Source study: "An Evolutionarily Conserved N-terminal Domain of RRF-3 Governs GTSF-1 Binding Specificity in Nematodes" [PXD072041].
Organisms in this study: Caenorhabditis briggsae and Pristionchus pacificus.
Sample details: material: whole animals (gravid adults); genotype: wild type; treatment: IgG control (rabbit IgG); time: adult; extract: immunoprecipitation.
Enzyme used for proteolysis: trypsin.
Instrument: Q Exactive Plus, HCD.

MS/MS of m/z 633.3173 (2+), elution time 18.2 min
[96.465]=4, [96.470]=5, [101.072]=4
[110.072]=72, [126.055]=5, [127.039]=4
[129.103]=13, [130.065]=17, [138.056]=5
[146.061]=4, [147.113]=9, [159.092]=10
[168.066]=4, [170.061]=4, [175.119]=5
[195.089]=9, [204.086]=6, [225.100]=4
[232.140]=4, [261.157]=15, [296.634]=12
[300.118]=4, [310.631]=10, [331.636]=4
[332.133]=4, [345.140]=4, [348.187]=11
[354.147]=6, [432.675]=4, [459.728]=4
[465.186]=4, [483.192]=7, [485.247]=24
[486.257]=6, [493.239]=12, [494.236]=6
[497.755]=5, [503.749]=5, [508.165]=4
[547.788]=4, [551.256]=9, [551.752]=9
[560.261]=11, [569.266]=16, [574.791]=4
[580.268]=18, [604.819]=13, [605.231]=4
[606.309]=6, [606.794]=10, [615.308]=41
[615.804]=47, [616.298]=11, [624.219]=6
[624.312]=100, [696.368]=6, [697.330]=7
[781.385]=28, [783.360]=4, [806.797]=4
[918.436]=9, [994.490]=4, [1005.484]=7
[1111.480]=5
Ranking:
#1 (ac)-EQIRPDHSNK, probability 0.75
Identified fragments:
101.072,imm. Q
110.072,imm. H
129.103,y(1)-H2O
147.113,y(1)
225.100,internal HS
261.157,y(2)
300.118,b(2)
348.187,y(3)
459.728,b(7)++
485.247,y(4)
494.236,b(8)-H2O++
547.788,y(9)++
551.256,b(9)-H2O++
551.752,b(9)-NH3++
560.261,b(9)++
624.312,precursor-H2O++
697.330,y(6)
781.385,b(6)
918.436,b(7)
1005.484,b(8)